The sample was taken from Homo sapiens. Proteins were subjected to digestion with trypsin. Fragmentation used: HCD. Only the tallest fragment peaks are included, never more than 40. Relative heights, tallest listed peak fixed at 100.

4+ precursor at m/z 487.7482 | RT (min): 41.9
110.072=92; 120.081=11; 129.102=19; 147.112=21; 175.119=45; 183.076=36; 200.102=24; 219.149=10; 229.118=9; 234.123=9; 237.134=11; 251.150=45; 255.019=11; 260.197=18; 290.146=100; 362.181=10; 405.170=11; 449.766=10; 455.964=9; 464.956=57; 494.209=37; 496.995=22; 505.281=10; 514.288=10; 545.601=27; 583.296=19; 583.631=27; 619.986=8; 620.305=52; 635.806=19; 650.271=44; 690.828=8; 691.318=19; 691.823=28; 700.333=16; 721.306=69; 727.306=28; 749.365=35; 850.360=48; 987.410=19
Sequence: AQLHVQGLLHEAGSTDDR selected as M+1
Estimated confidence: strong, 90%
Lower-ranked matches: none
PTMs: none; Formula: C81H131N27O29; Bond coverage: 11 of 17; Source protein: Protein spinster homolog 1 (SPNS1, Q9H2V7); Residues: 492-509; Taxon: Homo sapiens; Neutral mass: 1946.964 Da (M+1 peak); Order not fixed by the main ion series: A1-Q2, V5-Q6, G7-L9, G13-T15
Annotated peaks: {"110.072": "immonium H", "175.119": "y1", "183.076": "b2-NH3", "200.102": "b2", "237.134": "internal HV", "251.150": "internal LH", "290.146": "y2", "405.170": "y3", "494.209": "y9^2+", "545.601": "y15^3+", "583.296": "y16^3+", "583.631": "y16^3+ isotope", "635.806": "y12^2+", "650.271": "y6", "690.828": "y13-H2O^2+", "691.318": "y13-NH3^2+", "691.823": "y13-NH3^2+ isotope", "721.306": "y7", "749.365": "y14^2+", "850.360": "y8", "987.410": "y9"}